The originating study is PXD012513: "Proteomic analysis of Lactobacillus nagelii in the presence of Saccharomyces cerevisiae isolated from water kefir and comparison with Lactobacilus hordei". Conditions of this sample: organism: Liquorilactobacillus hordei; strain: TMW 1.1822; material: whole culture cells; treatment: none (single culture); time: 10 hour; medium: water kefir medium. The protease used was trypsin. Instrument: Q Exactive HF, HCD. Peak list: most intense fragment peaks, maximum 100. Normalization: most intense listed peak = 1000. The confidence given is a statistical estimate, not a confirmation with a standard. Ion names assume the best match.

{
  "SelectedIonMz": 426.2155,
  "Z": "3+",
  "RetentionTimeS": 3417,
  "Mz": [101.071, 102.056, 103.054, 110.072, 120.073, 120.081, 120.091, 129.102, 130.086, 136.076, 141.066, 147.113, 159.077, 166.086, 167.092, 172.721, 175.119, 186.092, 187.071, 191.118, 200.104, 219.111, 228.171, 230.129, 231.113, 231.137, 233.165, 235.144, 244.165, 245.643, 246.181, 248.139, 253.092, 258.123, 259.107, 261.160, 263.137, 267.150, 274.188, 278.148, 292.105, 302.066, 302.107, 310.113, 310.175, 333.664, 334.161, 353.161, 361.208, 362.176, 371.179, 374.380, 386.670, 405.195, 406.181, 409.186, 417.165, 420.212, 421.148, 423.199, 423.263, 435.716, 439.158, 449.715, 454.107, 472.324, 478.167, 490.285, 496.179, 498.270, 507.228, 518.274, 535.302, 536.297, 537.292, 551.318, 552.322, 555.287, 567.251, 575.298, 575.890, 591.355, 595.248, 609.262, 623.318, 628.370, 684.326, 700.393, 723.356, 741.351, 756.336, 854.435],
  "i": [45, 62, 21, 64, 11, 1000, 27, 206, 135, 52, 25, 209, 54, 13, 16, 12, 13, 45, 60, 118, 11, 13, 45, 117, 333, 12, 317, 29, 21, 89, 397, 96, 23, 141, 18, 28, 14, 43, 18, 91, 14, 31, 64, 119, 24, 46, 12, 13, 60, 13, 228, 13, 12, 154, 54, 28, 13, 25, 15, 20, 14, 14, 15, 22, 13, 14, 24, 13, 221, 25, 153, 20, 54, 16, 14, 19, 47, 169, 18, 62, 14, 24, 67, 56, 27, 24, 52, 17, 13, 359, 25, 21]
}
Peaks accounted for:
- a1, 101.07
- E immonium, 102.06
- H immonium, 110.07
- F immonium, 120.08
- y1-H2O, 129.10
- y1-NH3, 130.09
- y1, 147.11
- int. GE-CO, 159.08
- int. GE, 187.07
- y2-H2O, 228.17
- int. FI-CO, 233.17
- y2, 246.18
- a2, 248.14
- int. HD, 253.09
- b2-H2O, 258.12
- b2-NH3, 259.11
- int. FI, 261.16
- y5++, 278.15
- int. GHD, 310.11
- y6-H2O++, 333.66
- y3, 361.21
- y7-H2O++, 362.18
- y7++, 371.18
- b3-H2O, 405.20
- prec-H2O+++, 420.21
- b3, 423.20
- int. EGHD, 439.16
- b8-H2O++, 449.72
- y4, 498.27
- b9-H2O++, 507.23
- b4-H2O, 518.27
- y5, 555.29
- b5-H2O, 575.30
- y6, 684.33
- y7, 741.35
- y8, 854.44
Match: QFFIGEGHDVK (secure, 99%)
Modified residues: none
Monoisotopic mass: 1275.6248 Da
Mass error: -0.1 ppm
Bonds covered: 8 of 10
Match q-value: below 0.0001
Measured neutral mass: 1275.625 Da
Order not fixed by the main ion series: Q1-F3